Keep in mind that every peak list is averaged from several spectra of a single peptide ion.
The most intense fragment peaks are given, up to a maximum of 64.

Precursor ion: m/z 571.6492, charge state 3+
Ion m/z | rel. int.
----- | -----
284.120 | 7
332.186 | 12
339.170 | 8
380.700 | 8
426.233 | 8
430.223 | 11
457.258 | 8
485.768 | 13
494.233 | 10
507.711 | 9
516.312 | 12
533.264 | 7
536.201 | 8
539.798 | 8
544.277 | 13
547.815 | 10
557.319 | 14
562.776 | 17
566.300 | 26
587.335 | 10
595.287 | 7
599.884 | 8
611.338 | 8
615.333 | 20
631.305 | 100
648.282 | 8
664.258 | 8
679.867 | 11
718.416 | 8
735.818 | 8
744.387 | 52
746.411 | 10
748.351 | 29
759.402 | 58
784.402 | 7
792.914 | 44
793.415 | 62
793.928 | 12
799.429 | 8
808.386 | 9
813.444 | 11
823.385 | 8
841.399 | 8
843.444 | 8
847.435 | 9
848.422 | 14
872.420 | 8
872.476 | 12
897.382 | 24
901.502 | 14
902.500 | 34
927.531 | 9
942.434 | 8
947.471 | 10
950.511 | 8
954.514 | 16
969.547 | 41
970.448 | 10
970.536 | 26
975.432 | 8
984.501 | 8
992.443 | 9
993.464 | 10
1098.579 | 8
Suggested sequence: KPELFEPLKSGQSPR [very strong]
Elemental formula: C77H125N21O23
Calculated mass: 1711.9257 Da
Matched intensity: 48%
Bonds covered: 8 of 14
Order taken from the database: P2-E3, L4-F5, G11-R15
Fragment annotation:
m/z 544.277: y(5)
m/z 631.305: y(6) +S
m/z 759.402: y(7) +K
m/z 872.476: y(8) +L
m/z 969.547: y(9) +P
m/z 1098.579: y(10) +E
m/z 679.867: y(12)²⁺ +LF
m/z 792.914: y(14)²⁺ +PE
m/z 615.333: b(5)
m/z 744.387: b(6) +E
m/z 954.514: b(8) +PL
m/z 784.402: y(14)-NH3²⁺
m/z 611.338: internal PLKSGQ
m/z 793.415: y(14)²⁺ 13C
m/z 793.928: y(14)²⁺ 13C2
m/z 970.536: y(9) 13C

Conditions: The sample under study is from Zea mays. Method used for fragmentation: CID.